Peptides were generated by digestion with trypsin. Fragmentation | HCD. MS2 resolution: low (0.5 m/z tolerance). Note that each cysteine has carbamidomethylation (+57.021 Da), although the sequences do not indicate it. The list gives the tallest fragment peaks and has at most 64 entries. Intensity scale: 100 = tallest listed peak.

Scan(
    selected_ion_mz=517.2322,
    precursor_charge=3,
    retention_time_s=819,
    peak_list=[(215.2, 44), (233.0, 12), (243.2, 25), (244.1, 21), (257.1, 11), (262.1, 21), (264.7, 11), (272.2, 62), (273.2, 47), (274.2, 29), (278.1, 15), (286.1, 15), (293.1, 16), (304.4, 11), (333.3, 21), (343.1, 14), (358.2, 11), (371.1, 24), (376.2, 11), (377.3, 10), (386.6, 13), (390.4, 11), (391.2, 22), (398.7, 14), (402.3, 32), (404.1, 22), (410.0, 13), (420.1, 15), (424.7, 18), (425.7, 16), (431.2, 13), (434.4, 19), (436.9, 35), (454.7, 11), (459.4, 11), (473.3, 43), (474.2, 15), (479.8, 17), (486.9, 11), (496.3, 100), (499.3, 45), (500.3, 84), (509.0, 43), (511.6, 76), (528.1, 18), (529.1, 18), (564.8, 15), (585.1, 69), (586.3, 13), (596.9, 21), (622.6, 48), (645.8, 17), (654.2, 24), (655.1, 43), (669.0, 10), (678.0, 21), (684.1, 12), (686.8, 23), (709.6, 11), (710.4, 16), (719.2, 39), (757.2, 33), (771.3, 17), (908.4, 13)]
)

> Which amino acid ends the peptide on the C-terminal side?
Arginine, written R.

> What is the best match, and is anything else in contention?
#1 IEDHM[+15.9949]HSVGHSER: 99%

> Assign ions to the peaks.
a2 (215.2), b2 (243.2), b3 (358.2), b6++ (390.4), y3 (391.2), y11+++ (436.9), y8++ (454.7), y4 or y9++ (528.1), y5 (585.1), y5 isotope (586.3), y10++ (596.9), y11++ (654.2), y12++ (719.2), y7 (771.3), y8 (908.4)

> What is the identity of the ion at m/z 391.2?
The ion at m/z 391.2 is y3, corresponding to the last 3 residues (SER), charge 1+.